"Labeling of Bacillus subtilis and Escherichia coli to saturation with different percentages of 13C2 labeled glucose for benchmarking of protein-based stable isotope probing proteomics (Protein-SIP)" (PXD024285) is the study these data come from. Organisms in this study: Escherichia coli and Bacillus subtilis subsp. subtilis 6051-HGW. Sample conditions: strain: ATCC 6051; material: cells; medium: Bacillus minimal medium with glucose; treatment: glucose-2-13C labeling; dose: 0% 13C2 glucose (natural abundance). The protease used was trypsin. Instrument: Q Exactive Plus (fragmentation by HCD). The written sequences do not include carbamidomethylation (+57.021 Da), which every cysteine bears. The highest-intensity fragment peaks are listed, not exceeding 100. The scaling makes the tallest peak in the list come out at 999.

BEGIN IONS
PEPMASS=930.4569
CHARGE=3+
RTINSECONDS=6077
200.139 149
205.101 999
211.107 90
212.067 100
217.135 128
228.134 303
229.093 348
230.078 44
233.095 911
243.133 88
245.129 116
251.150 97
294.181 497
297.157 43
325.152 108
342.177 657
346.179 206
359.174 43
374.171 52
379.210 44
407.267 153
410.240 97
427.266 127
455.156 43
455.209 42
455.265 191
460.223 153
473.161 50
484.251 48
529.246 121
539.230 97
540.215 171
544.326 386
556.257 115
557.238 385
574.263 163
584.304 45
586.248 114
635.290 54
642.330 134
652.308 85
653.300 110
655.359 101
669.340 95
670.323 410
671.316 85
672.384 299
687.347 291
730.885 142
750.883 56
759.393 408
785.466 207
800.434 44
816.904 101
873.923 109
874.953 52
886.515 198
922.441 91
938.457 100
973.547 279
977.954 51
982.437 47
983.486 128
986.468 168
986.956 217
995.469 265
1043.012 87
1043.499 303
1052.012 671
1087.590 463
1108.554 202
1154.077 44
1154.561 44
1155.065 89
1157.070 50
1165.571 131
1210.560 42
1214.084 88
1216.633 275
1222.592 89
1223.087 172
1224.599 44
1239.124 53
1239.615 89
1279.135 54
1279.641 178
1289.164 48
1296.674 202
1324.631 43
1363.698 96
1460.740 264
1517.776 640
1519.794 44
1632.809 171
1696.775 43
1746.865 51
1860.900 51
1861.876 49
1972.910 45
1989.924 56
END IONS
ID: TMLNNIIENNDGPFENSTIQHIFK
Match probability: 0.99
Lower-ranked matches: none close
Molecular formula: C122H189N33O40S; Monoisotopic mass: 2788.3490 Da; Error: -0.1 ppm; Bonds covered: 21 of 23; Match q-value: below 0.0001; Neutral mass: 2788.349 Da
Annotation:
ion	m/z
int LN-CO	200.139
a2	205.101
int PF-CO	217.135
int LN	228.134
int NN	229.093
int ND	230.078
b2	233.095
int IE	243.133
int PF	245.129
int HI	251.150
y2	294.181
int LNN	342.177
b3	346.179
int MLN	359.174
int PFE	374.171
int IQH	379.210
y3	407.267
int LNNI	455.265
b4	460.223
int ENND	473.161
y4	544.326
b5-H2O	556.257
b5-NH3	557.238
b5	574.263
y5-NH3	655.359
b6-H2O	669.340
b6-NH3	670.323
y5	672.384
b6	687.347
y12²⁺	730.885
y13-NH3²⁺	750.883
y13²⁺	759.393
y6	785.466
b7	800.434
y14²⁺	816.904
y15²⁺	873.923
y7	886.515
y16-NH3²⁺	922.441
y8	973.547
y17-H2O²⁺	986.468
y17-NH3²⁺	986.956
y17²⁺	995.469
y18-H2O²⁺	1043.012
y18²⁺	1052.012
y9	1087.590
y19²⁺	1108.554
y20-NH3²⁺	1157.070
y20²⁺	1165.571
y21-NH3²⁺	1214.084
y10	1216.633
y21²⁺	1222.592
y21²⁺ 13C	1223.087
y22²⁺	1279.135
y11	1363.698
y12	1460.740
y13	1517.776
y14	1632.809
y15	1746.865
y16	1860.900
y17-NH3	1972.910
y17	1989.924